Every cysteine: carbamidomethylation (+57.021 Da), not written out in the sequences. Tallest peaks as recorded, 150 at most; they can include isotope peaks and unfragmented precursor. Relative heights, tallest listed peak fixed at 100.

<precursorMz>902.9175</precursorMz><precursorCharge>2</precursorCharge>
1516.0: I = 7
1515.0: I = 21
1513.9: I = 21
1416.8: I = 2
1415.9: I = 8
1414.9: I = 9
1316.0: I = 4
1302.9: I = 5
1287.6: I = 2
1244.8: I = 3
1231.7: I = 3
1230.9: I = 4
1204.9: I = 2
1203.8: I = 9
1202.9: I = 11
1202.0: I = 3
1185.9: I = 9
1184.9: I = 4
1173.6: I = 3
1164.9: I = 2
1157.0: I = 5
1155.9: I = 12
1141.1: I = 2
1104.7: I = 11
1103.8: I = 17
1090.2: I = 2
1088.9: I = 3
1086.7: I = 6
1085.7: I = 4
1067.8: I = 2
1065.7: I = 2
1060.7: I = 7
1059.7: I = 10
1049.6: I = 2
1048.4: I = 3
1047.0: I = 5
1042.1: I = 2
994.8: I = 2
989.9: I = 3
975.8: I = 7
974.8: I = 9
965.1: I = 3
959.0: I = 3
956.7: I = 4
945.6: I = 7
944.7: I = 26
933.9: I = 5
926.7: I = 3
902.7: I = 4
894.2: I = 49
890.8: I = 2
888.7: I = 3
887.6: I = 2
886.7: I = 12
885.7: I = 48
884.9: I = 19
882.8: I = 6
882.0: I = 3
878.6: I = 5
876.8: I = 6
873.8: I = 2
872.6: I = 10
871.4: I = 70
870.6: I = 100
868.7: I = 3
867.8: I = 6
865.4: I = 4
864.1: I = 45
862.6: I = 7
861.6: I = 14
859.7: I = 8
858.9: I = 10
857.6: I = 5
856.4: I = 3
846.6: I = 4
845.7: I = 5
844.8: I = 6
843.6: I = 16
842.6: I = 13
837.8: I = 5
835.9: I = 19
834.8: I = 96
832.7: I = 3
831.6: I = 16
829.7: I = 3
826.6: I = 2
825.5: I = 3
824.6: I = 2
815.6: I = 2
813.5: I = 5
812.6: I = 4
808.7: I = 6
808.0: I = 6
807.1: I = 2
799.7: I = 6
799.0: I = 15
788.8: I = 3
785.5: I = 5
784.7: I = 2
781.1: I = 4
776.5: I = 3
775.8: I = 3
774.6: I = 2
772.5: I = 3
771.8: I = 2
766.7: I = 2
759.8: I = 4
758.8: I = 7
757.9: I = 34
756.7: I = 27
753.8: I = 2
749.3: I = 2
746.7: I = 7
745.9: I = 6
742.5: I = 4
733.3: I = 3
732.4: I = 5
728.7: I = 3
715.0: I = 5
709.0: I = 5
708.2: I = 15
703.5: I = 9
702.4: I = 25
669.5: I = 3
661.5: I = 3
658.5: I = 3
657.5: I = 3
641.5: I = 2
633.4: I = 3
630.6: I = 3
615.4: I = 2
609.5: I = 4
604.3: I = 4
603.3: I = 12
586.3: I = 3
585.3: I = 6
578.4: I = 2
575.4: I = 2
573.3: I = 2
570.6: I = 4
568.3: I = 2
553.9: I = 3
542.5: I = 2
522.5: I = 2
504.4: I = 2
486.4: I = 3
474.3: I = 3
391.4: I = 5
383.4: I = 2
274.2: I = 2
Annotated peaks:
y4 391.4
y5 +I 504.4
y7 +NQ 746.7
y8 +D 861.6
y9 +L 974.8
y10 +E 1103.8
y11 +V 1202.9
b4 474.3
b5 +E 603.3
b6 +V 702.4
b7 +E 831.6
b8 +L 944.7
b9 +D 1059.7
b10 +N 1173.6
b12 +QI 1414.9
b13 +V 1513.9
y8-18 843.6
y9-18 956.7
y10-18 1085.7
y11-18 1184.9
y11-17 1185.9
b5-18 585.3
b7-18 813.5
b8-18 926.7
a5 575.4
prec-18(2+) 894.2
b5-18 iso1 586.3
b5 iso1 604.3
b6 iso1 703.5
b7 iso1 832.7
y8-18 iso1 844.8
y8 iso1 862.6
b8 iso1 945.6
y9 iso1 975.8
b9 iso1 1060.7
y10 iso1 1104.7
y11 iso1 1203.8
b13 iso1 1515.0
Assignment: CDPTEVELDNQIVTAT
How sure: 99%
Mods: only the fixed ones
Molecular formula: C74H121N19O31S
Calculated monoisotopic mass: 1803.8197 Da
Mass error: +0.4 ppm
Explained intensity: 31%
Bond coverage: 10 of 15
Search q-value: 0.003
Protein's organism: Homo sapiens

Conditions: The sample was taken from Homo sapiens. Sample details: material: carotid atherosclerotic plaque tissue; clinical group: carotid atherosclerosis; method: SDS-PAGE in-gel tryptic digest, label-free LC-MS/MS; fraction: gel band 19. Enzyme used for proteolysis: trypsin. Fragmentation was done with CID. Fragment m/z values are accurate only to about 0.5.